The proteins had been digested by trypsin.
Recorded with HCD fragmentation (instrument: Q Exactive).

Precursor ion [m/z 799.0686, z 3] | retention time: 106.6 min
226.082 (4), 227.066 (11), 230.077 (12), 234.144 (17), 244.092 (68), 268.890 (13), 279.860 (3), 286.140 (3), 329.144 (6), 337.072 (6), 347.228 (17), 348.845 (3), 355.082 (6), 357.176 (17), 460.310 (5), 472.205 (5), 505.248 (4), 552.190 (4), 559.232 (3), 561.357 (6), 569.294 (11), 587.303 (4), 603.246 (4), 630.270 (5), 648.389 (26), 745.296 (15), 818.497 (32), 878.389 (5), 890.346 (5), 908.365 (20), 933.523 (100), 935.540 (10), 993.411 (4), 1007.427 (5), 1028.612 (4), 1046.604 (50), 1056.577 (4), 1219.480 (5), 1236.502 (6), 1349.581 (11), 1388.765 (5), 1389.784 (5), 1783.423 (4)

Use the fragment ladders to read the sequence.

Precursor neutral mass is 2394.184 Da (m/z 799.0686, charge state 3+).

y series, C-terminal end first, starting from the mass of water plus a proton (19.018):
y2 234.144: +215.126 = a gap that may be K + S (this step gives no order)
y3 347.228: +113.084 = L/I
y4 460.310: +113.082 = L/I
y5 561.357: +101.047 = T
y6 648.389: +87.032 = S
y8 818.497: +170.108 = a gap that may be A + V, or G + L/I (this step gives no order)
y9 933.523: +115.026 = D
y10 1046.604: +113.081 = L/I
y? 1388.765: +342.161 = a gap that may be R + W (this step gives no order)
From the final y ion to the full peptide (MH+): 1006.43 = an unread stretch

b ladder, read from the N-terminal end, beginning with a proton (1.007):
b2 244.092: +243.085 = a gap that may be D + Q, or E + N, or G + W (this step gives no order)
b3 357.176: +113.084 = L/I
b4 472.205: +115.029 = D
b5 559.232: +87.027 = S
b6 630.270: +71.038 = A
b7 745.296: +115.026 = D
b8 908.365: +163.069 = Y
b9 1007.427: +99.062 = V
b11 1236.502: +229.075 = a gap that may be D + N (this step gives no order)
b12 1349.581: +113.079 = L/I

The steps fix [243.085]LDSADYV[229.075]LLD[170.108]STLL[215.126], where a mass stands for residues that they leave open. Each L may be isoleucine.

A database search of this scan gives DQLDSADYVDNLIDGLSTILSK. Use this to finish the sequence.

DQ accounts for the 243.085 gap (calc. 243.086).
DN accounts for the 229.075 gap (calc. 229.070).
GL accounts for the 170.108 gap (calc. 170.106).
SK accounts for the 215.126 gap (calc. 215.127).
Its calculated mass is 2394.180 Da, and the precursor gives 2394.184.

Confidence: 99%
Assigned peaks: 234.144 = y_2 | 347.228 = y_3 | 460.310 = y_4 | 561.357 = y_5 | 648.389 = y_6 | 818.497 = y_8 | 933.523 = y_9 | 1046.604 = y_10 | 1388.765 = y_13 | 244.092 = b_2 | 357.176 = b_3 | 472.205 = b_4 | 559.232 = b_5 | 630.270 = b_6 | 745.296 = b_7 | 908.365 = b_8 | 1007.427 = b_9 | 1236.502 = b_11 | 1349.581 = b_12 | 226.082 = b_2-H2O | 227.066 = b_2-NH3 | 890.346 = b_8-H2O | 1219.480 = b_11-NH3 | 230.077 = internal DN | 286.140 = internal IDG | 329.144 = internal VDN